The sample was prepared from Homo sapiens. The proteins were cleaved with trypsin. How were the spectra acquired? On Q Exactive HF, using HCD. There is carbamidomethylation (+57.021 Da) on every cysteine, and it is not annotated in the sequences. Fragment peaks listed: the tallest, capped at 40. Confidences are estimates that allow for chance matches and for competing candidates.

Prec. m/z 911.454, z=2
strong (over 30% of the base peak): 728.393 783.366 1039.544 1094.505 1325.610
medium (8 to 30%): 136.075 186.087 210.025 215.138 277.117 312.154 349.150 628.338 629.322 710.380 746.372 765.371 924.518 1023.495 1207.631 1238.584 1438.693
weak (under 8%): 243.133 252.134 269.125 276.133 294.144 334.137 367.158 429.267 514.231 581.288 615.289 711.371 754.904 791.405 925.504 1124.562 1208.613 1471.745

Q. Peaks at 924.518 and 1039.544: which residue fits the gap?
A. Here the gap is 115.026, a match for aspartate (D) with its residue mass of 115.027.

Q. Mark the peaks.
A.
* 294.144 = y(2)
* 514.231 = y(4)
* 615.289 = y(5)
* 783.366 = y(7)
* 1094.505 = y(10)
* 243.133 = b(2)
* 629.322 = b(6)
* 728.393 = b(7)
* 924.518 = b(9)
* 1039.544 = b(10)
* 1207.631 = b(12)
* 1471.745 = b(14)
* 276.133 = y(2)-H2O
* 277.117 = y(2)-NH3
* 334.137 = y(3)-NH3
* 710.380 = b(7)-H2O
* 711.371 = b(7)-NH3
* 215.138 = a(2)
* 186.087 = internal GQ
* 312.154 = internal PVD
* 349.150 = internal YGQ
* 581.288 = internal PVDPAT
* 136.075 = immonium Y

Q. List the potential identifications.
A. IEGSNKVPVDPATYGQF, very strong

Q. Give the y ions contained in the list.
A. y2, y4, y5, y7 and y10.

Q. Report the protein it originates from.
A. Gelsolin (GSN, P06396), residues 452 to 468.